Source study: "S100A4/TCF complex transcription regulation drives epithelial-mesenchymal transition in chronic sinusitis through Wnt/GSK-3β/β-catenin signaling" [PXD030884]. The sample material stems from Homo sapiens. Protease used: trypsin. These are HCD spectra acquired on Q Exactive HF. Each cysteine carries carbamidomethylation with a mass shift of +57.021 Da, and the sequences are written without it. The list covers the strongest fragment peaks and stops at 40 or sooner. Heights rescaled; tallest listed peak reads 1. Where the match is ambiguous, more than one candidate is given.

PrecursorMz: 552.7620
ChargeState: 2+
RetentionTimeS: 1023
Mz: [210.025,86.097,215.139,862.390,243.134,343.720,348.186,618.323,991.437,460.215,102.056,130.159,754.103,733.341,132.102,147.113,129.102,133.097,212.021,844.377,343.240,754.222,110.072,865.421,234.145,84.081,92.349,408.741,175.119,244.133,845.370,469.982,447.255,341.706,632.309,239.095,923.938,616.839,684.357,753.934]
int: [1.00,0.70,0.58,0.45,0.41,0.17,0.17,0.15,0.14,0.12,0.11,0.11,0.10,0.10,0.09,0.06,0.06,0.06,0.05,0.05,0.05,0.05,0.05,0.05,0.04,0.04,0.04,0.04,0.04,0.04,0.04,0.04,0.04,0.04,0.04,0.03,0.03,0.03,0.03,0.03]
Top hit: LEEDGNVNSK
Match confidence: 0.99
Modified residues: none
Formula: C44H73N13O20
Calculated mass: 1103.5095 Da
Error: -0.0 ppm
Backbone bonds with an ion: 8 of 9
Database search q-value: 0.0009
From protein: Coagulation factor XIII A chain (F13A1, P00488)
Position in protein: 355-364
Taxon: Homo sapiens
Cleavage: one end was not made by the enzyme
Order taken from the database: G5-N6
Assignments:
84.08 → imm K-NH3
86.10 → imm L/I
102.06 → imm E
129.10 → y1-H2O+
147.11 → y1+
215.14 → a2+
234.15 → y2+
243.13 → b2+
348.19 → y3+
447.26 → y4+
618.32 → y6+
733.34 → y7+
844.38 → y8-H2O+
845.37 → y8-NH3+
862.39 → y8+
991.44 → y9+